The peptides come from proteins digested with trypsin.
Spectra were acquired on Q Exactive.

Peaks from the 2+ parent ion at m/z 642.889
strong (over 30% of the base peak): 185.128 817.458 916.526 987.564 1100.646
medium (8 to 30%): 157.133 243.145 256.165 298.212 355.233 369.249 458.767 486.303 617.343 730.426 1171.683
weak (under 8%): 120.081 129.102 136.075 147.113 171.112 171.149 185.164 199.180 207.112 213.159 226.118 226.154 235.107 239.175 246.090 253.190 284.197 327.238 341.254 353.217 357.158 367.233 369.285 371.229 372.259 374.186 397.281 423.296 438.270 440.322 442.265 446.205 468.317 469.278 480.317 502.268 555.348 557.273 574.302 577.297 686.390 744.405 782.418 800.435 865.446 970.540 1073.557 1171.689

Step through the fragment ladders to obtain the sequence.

The precursor's neutral mass is 1283.763 Da, given m/z 642.889 and charge 2+.

y fragments, read from the C-terminus, starting with one water and one proton (19.018):
y1 147.113: +128.095 = K
y3 372.259: +225.146 = perhaps K + P (order unknown)
y4 486.303: +114.044 = N
y5 617.343: +131.040 = M
y6 730.426: +113.083 = L/I
y7 817.458: +87.032 = S
y8 916.526: +99.068 = V
y9 987.564: +71.038 = A
y10 1100.646: +113.082 = L/I
y11 1171.689: +71.043 = A
From the last y ion to the whole peptide (MH+): 113.08 = L/I

Here is the b series, read from the N-terminus and starting from a proton (1.007):
b2 185.128: +184.121 = perhaps A + L/I (order unknown)
b3 298.212: +113.084 = L/I
b4 369.249: +71.037 = A
b5 468.317: +99.068 = V
b6 555.348: +87.031 = S

These steps get as far as LALAVSLMN[225.146]K, leaving the gaps open. Each L may be isoleucine.

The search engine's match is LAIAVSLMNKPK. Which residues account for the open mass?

Gap 225.146 -> KP (225.148)
Peptide mass: 1283.764 Da (calculated).

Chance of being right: 99%
Matched peaks: 129.102 (y(1)-18); 147.113 (y(1)); 157.133 (a(2)); 171.112 (internal-AV); 185.128 (b(2)); 226.154 (y(2)-18); 243.145 (internal-NK); 246.090 (internal-MN); 256.165 (internal-AIA); 284.197 (internal-IAV); 298.212 (b(3)); 341.254 (a(4)); 355.233 (y(3)-17); 369.249 (b(4)); 371.229 (internal-IAVS); 372.259 (y(3)); 374.186 (internal-MNK); 440.322 (a(5)); 446.205 (internal-SLMN); 458.767 (y(8)^2); 468.317 (b(5)); 469.278 (y(4)-17); 486.303 (y(4)); 555.348 (b(6)); 617.343 (y(5)); 730.426 (y(6)); 800.435 (y(7)-17); 817.458 (y(7)); 916.526 (y(8)); 970.540 (y(9)-17); 987.564 (y(9)); 1100.646 (y(10)); 1171.689 (y(11))